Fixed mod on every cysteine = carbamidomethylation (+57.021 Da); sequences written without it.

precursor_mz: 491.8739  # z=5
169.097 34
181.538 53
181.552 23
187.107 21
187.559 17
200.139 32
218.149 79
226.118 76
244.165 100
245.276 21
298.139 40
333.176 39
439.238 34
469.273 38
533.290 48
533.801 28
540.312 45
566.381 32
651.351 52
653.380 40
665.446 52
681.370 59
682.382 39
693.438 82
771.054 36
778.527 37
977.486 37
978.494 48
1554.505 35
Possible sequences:
#1 ARGPGLEKTGVAVNKPAEFTVDAK (90%)
Mods: none
Elemental formula: C108H179N31O34
Calculated mass: 2454.3231 Da
Backbone bonds with an ion: 7 of 23
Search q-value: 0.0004
Protein match: Filamin-A (Flna, Q8BTM8)
Position in protein: 677-700
Species: Mus musculus
Residues whose order the peaks leave open: A1-G5, L6-E7, K8-V11, A12-K15, P16-F19, T20-V21, A23-K24
Annotated peaks:
m/z 218.149: y2 +AK
m/z 333.176: y3 +D
m/z 533.290: y5 +TV
m/z 977.486: y9
m/z 439.238: b5
m/z 681.370: b7 +LE
m/z 533.801: b11^2
m/z 200.139: y2-H2O
m/z 298.139: internal PAE

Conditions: The biological source of the sample is Mus musculus. The study asks whether galectin-3 released by differentiating or mechanically strained muscle cells acts as a myokine that impairs osteoblast differentiation. Proteomics covered secretomes of differentiating C2C12 myoblasts and lysates of MC-3T3 osteoblast progenitors differentiated for 0 or 3 days with or without recombinant galectin-3. Proteins were proteolysed with trypsin. Analysis was carried out on Q Exactive.